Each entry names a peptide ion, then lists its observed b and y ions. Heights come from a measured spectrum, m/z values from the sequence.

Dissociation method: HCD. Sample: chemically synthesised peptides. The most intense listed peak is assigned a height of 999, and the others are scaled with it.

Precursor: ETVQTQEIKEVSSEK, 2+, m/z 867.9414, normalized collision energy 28
147.1128 = 347 (y1); 231.0975 = 110 (b2); 276.1554 = 179 (y2); 330.1660 = 126 (b3); 363.1874 = 186 (y3); 450.2195 = 675 (y4); 458.2245 = 165 (b4); 549.2878 = 241 (y5); 639.3328 = 147 (y11++); 678.3304 = 346 (y6)
703.3621 = 532 (y12++); 752.8963 = 744 (y13++); 803.4202 = 226 (y14++); 806.4254 = 499 (y7); 919.5095 = 299 (y8); 1048.5521 = 517 (y9); 1176.6107 = 612 (y10); 1186.5950 = 342 (b10); 1277.6583 = 999 (y11); 1285.6635 = 210 (b11)
1372.6954 = 118 (b12); 1405.7169 = 300 (y12)

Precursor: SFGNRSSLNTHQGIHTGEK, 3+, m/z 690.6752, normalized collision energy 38
147.1128 = 772 (y1); 167.0921 = 81 (y3++); 235.1077 = 93 (b2); 276.1554 = 105 (y2); 333.1768 = 464 (y3); 434.2245 = 999 (y4); 435.2274 = 94 (y8++); 482.2358 = 84 (b9++); 503.7569 = 91 (y9++); 532.7596 = 65 (b10++)
554.2807 = 87 (y10++); 562.2732 = 125 (b5); 571.2834 = 597 (y5); 601.2891 = 354 (b11++); 665.3184 = 459 (b12++); 684.3675 = 115 (y6); 693.8291 = 705 (b13++); 741.3890 = 722 (y7); 750.3711 = 276 (b14++); 849.4213 = 367 (b8)
869.4476 = 270 (y8); 918.4590 = 96 (y17++); 963.4643 = 834 (b9); 1006.5065 = 132 (y9); 1064.5120 = 746 (b10); 1201.5708 = 104 (b11)

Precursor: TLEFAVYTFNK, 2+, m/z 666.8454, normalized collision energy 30
147.1128 = 463 (y1); 215.1390 = 999 (b2); 261.1557 = 222 (y2); 344.1816 = 245 (b3); 408.2242 = 84 (y3); 491.2500 = 90 (b4); 509.2718 = 233 (y4); 562.2871 = 62 (b5); 672.3351 = 320 (y5); 771.4036 = 328 (y6)
842.4407 = 422 (y7); 989.5091 = 273 (y8); 1118.5516 = 371 (y9)

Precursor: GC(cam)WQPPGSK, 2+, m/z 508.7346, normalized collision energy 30
147.1128 = 15 (y1); 218.0594 = 257 (b2); 234.1448 = 6 (y2); 291.1663 = 24 (y3); 388.2191 = 107 (y4); 400.2085 = 41 (y7++); 404.1387 = 59 (b3); 480.2238 = 26 (y8++); 485.2718 = 999 (y5); 532.1973 = 16 (b4)
613.3304 = 77 (y6); 799.4097 = 252 (y7)

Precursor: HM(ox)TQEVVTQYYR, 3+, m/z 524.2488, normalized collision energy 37
175.1190 = 277 (y1); 257.6076 = 81 (b4++); 285.1016 = 294 (b2); 315.1557 = 7 (y4++); 322.1288 = 88 (b5++); 338.1823 = 158 (y2); 365.6796 = 15 (y5++); 371.6631 = 12 (b6++); 386.1493 = 106 (b3); 471.7211 = 12 (b8++)
501.2456 = 431 (y3); 514.2078 = 299 (b4); 629.3042 = 393 (y4); 643.2504 = 979 (b5); 730.3519 = 999 (y5); 742.3188 = 353 (b6); 829.4203 = 524 (y6); 841.3873 = 39 (b7); 928.4887 = 51 (y7); 1057.5312 = 15 (y8)

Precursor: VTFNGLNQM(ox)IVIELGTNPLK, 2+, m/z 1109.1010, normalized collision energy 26
147.1128 = 59 (y1); 201.1234 = 106 (b2); 260.1969 = 38 (y2); 357.2496 = 573 (y3); 462.2347 = 133 (b4); 471.2926 = 229 (y4); 519.2562 = 132 (b5); 572.3402 = 108 (y5); 629.3617 = 781 (y6); 632.3402 = 138 (b6)
736.4131 = 37 (y13++); 742.4457 = 577 (y7); 746.3832 = 141 (b7); 793.4346 = 56 (y14++); 871.4883 = 931 (y8); 874.4418 = 119 (b8); 878.4873 = 113 (y16++); 935.5088 = 160 (y17++); 984.5724 = 934 (y9); 1009.0430 = 329 (y18++)
1021.4772 = 123 (b9); 1059.5668 = 104 (y19++); 1083.6409 = 999 (y10); 1134.5612 = 165 (b10); 1196.7249 = 556 (y11); 1233.6296 = 122 (b11); 1343.7603 = 476 (y12); 1346.7137 = 92 (b12); 1471.8188 = 401 (y13); 1475.7562 = 51 (b13)
1585.8618 = 734 (y14); 1588.8403 = 46 (b14); 1698.9459 = 115 (y15); 1755.9673 = 231 (y16); 1870.0103 = 38 (y17)

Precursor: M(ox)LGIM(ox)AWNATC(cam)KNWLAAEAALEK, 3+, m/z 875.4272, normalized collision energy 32
147.1128 = 289 (y1); 261.1267 = 999 (b2); 276.1554 = 209 (y2); 318.1482 = 561 (b3); 389.2395 = 315 (y3); 431.2323 = 114 (b4); 460.2766 = 230 (y4); 531.3137 = 315 (y5); 578.2676 = 73 (b5); 649.3048 = 98 (b6)
660.3563 = 197 (y6); 731.3934 = 353 (y7); 802.4305 = 805 (y8); 895.4487 = 212 (y16++); 915.5146 = 518 (y9); 988.4883 = 260 (y17++); 1024.0070 = 150 (y18++); 1097.5247 = 253 (y19++); 1101.5939 = 265 (y10); 1182.5774 = 142 (y21++)
1215.6368 = 390 (y11); 1343.7318 = 87 (y12); 1503.7625 = 88 (y13); 1604.8101 = 83 (y14)

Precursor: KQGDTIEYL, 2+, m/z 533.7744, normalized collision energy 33
132.1019 = 822 (y1); 257.1608 = 65 (b2); 265.6321 = 7 (b5++); 295.1652 = 999 (y2); 314.1823 = 19 (b3); 322.1741 = 19 (b6++); 386.6954 = 24 (b7++); 424.2078 = 10 (y3); 429.2092 = 98 (b4); 468.2271 = 10 (b8++)
530.2569 = 193 (b5); 643.3409 = 277 (b6); 772.3835 = 688 (b7); 935.4469 = 129 (b8)

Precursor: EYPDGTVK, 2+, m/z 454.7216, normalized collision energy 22
147.1128 = 17 (y1); 246.1812 = 12 (y2); 293.1132 = 60 (b2); 308.6687 = 999 (y6++); 347.2289 = 4 (y3); 390.2003 = 12 (y7++); 404.2504 = 45 (y4); 519.2773 = 75 (y5); 616.3301 = 591 (y6); 779.3934 = 3 (y7)

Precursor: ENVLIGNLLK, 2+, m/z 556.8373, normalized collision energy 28
147.1128 = 120 (y1); 244.0928 = 407 (b2); 260.1969 = 105 (y2); 343.1612 = 332 (b3); 456.2453 = 123 (b4); 544.3453 = 999 (y5); 657.4294 = 752 (y6); 770.5134 = 663 (y7); 869.5818 = 289 (y8)

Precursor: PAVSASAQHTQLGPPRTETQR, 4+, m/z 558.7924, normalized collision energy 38
169.0972 = 999 (b2); 175.1190 = 379 (y1); 268.1656 = 124 (b3); 303.1775 = 42 (y2); 355.1976 = 41 (b4); 404.2252 = 77 (y3); 492.7647 = 150 (y8++); 507.6024 = 169 (y13+++); 513.2667 = 52 (b6); 521.2755 = 243 (y9++)
550.2886 = 49 (y14+++); 573.9677 = 71 (y15+++); 577.8174 = 166 (y10++); 602.9783 = 167 (y16+++); 626.6574 = 101 (y17+++); 634.3155 = 59 (y5); 641.8467 = 195 (y11++); 655.6681 = 242 (y18+++); 688.6909 = 71 (y19+++); 692.3706 = 739 (y12++)
712.3624 = 98 (b8); 712.3699 = 98 (y20+++); 760.9000 = 797 (y13++); 824.9293 = 297 (y14++); 860.4479 = 254 (y15++); 903.9639 = 259 (y16++); 939.4825 = 185 (y17++); 982.9985 = 187 (y18++)

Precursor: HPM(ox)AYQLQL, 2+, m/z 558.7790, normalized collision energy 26
132.1019 = 55 (y1); 235.1190 = 23 (b2); 260.1605 = 183 (y2); 308.6310 = 71 (b5++); 372.6603 = 470 (b6++); 373.2445 = 40 (y3); 382.1544 = 11 (b3); 429.2024 = 245 (b7++); 453.1915 = 54 (b4); 493.2317 = 31 (b8++)
501.3031 = 9 (y4); 616.2548 = 243 (b5); 744.3134 = 999 (b6); 857.3975 = 533 (b7); 985.4560 = 91 (b8)

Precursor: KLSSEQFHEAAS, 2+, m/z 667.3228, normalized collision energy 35
106.0499 = 72 (y1); 177.0870 = 123 (y2); 242.1863 = 254 (b2); 329.2183 = 55 (b3); 377.1667 = 39 (y4); 416.2504 = 21 (b4); 479.2431 = 664 (b8++); 514.2256 = 325 (y5); 543.7643 = 999 (b9++); 545.2930 = 32 (b5)
579.2829 = 667 (b10++); 614.8015 = 270 (b11++); 661.2940 = 94 (y6); 673.3515 = 100 (b6); 789.3526 = 38 (y7); 820.4199 = 355 (b7); 918.3952 = 25 (y8); 957.4789 = 124 (b8); 1005.4272 = 67 (y9); 1086.5215 = 41 (b9)
1092.4592 = 222 (y10); 1205.5433 = 130 (y11)

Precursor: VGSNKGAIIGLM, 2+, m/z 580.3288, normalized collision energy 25
150.0583 = 461 (y1); 157.0972 = 42 (b2); 263.1424 = 222 (y2); 320.1638 = 171 (y3); 433.2479 = 165 (y4); 449.2613 = 500 (b10++); 505.8033 = 87 (b11++); 543.2885 = 56 (b6); 614.3256 = 60 (b7); 727.4097 = 374 (b8)
840.4938 = 491 (b9); 897.5153 = 999 (b10); 1010.5993 = 362 (b11); 1060.5819 = 77 (y11)